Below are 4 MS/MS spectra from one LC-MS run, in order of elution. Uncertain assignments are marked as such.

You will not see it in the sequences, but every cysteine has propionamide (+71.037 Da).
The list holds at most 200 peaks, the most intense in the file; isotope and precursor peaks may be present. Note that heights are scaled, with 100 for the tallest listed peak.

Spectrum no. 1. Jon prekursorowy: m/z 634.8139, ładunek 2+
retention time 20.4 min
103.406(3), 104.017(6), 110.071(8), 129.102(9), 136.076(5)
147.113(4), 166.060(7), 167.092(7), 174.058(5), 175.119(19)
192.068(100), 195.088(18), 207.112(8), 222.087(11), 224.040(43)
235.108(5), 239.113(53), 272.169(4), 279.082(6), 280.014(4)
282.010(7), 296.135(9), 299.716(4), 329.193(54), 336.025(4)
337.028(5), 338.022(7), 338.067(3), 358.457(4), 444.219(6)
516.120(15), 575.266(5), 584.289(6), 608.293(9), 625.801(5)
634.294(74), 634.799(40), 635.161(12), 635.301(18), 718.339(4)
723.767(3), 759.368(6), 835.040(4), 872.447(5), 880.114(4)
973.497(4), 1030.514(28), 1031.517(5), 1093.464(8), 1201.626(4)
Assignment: THGTLESVN(+0.98)GPR, probability 0.99
PTMs: deamidation on N9
Precursor error: -1.9 ppm
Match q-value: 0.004
Order not shown by the fragments: E6-V8
Annotation: 110.071 is imm H, 175.119 is y1, 239.113 is b2, 272.169 is y2, 296.135 is b3, 329.193 is y3, 444.219 is y4, 584.289 is y11^2, 759.368 is y7, 872.447 is y8, 973.497 is y9, 1030.514 is y10, 1031.517 is y10 iso1

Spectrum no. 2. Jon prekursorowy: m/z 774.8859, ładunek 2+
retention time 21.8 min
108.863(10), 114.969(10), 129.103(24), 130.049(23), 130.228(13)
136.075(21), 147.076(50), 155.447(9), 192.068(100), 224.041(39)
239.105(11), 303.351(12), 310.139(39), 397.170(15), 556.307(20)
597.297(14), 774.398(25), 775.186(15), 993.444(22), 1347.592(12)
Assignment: VKEAQPGQSQVSYQ, probability 0.90
PTMs: none
Precursor error: -0.5 ppm
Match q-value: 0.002
Order not shown by the fragments: V1-Q5, P6-V11
Annotation: 130.049 is y1-17, 136.075 is imm Y, 147.076 is y1, 310.139 is y2, 397.170 is y3, 556.307 is b5, 597.297 is int. PGQSQV

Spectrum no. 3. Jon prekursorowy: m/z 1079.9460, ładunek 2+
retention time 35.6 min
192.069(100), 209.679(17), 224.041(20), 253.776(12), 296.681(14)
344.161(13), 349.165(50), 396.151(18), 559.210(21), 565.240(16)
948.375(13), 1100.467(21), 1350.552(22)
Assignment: QTNCYQSYSTM(+15.99)SITDCR, probability 0.90
PTMs: oxidation on M11
Precursor error: +0.4 ppm
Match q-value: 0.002
Order not shown by the fragments: Q1-N3, C4-Q6, S7-Y8, S9-I13, T14-D15, C16-R17
Annotation: 344.161 is b3, 349.165 is y2, 565.240 is y4, 1100.467 is y9, 1350.552 is y11

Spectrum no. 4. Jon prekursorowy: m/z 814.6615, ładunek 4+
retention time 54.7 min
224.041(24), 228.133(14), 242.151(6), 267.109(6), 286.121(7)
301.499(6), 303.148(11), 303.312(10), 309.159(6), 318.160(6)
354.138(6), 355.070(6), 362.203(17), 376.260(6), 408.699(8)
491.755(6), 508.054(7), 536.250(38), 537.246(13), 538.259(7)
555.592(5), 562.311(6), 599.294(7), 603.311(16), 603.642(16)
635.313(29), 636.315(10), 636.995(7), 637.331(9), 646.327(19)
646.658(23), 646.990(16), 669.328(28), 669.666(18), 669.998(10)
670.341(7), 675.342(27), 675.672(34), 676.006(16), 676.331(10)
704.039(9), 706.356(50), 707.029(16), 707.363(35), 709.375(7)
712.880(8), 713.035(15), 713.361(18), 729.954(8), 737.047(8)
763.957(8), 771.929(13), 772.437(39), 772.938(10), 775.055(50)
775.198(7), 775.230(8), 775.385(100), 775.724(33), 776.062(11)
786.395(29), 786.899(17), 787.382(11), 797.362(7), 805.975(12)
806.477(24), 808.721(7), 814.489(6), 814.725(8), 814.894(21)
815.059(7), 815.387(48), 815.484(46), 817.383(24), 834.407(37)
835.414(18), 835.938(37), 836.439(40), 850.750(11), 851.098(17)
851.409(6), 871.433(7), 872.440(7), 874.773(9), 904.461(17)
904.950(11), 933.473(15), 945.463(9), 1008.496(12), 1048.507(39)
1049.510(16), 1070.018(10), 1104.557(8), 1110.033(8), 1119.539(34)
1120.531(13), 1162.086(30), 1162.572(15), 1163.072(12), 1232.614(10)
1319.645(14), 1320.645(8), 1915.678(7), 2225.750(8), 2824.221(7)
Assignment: NLTKDRCKPVN(-17.03)TFVHESLADVQAVCSQK, probability 0.60
Annotation: 228.133 is b2, 267.109 is int. HE, 303.148 is int. CK, 309.159 is y5-18^2, 318.160 is y5^2, 354.138 is int. HES, 362.203 is y3, 408.699 is y7-18^2, 536.250 is y4, 603.311 is b15^3, 603.642 is b15^3 iso1, 635.313 is y5, 636.315 is y5 iso1, 646.327 is b16^3, 646.658 is b16^3 iso1, 646.990 is b16^3 iso2, 675.342 is b17^3, 675.672 is b17^3 iso1, 676.006 is b17^3 iso2, 706.356 is y6, 707.363 is y6 iso1, 712.880 is b12^2, 713.035 is b18^3, 775.055 is b20^3, 775.385 is b20^3 iso1, 775.724 is b20^3 iso2, 776.062 is b20^3 iso3, 786.395 is b13^2, 786.899 is b13^2 iso1, 817.383 is y7-17, 834.407 is y7, 835.414 is y7 iso1, 835.938 is b14^2, 836.439 is b14^2 iso1, 850.750 is b22^3, 904.461 is b15^2, 933.473 is y8, 1048.507 is y9, 1049.510 is y9 iso1, 1104.557 is b19^2, 1119.539 is y10, 1162.086 is b20^2, 1232.614 is y11, 1319.645 is y12, 1320.645 is y12 iso1

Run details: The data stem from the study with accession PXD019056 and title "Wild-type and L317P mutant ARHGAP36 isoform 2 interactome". The sample originates from Mus musculus. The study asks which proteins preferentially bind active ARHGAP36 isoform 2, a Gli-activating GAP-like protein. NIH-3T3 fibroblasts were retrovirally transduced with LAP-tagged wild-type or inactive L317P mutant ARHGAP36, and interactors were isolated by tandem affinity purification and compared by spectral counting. Digestion enzyme: trypsin.